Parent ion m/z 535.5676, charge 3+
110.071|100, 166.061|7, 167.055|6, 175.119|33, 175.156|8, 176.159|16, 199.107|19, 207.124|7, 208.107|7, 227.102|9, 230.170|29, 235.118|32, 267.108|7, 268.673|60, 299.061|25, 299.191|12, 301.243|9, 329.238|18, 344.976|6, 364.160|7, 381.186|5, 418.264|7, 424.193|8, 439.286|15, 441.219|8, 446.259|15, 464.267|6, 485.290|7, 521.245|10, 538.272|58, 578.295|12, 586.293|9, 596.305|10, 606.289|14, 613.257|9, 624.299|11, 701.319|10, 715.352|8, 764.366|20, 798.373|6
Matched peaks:
110.071: immonium H
538.272: y4
175.119: y1
235.118: internal-HP
230.170: tag ion
764.366: y6
199.107: internal-PE-CO
446.259: b2-H3PO4
606.289: b3-H3PO4
521.245: y4-NH3
227.102: internal-PE
424.193: y3-NH3
441.219: y3
267.108: internal-HE
364.160: internal-HPE
207.124: internal-HP-CO
Best match: [TMT6plex]-S[Phospho]FC[Carbamidomethyl]HPEPHER
Confidence: secure, 99%
Elemental formula: C63[13C]4H99N19[15N]O22PS | Calculated monoisotopic mass: 1603.6806 Da | Precursor mass error: +0.3 ppm | Explained intensity: 57% | Bond coverage: 4 of 9 | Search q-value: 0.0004 | Protein match: Transmembrane protein 94 (TMEM94, Q12767) | Residues: 457-466 | Observed mass: 1603.681 Da

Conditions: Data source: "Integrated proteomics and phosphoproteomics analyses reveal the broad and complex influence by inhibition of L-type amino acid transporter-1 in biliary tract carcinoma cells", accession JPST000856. The origin of the sample is Homo sapiens. Recorded for this sample: strain: KKU-100; material: biliary tract cancer cells; extract: IMAC phosphopeptide enrichment. Digestion protease: trypsin. Data acquired on Q Exactive.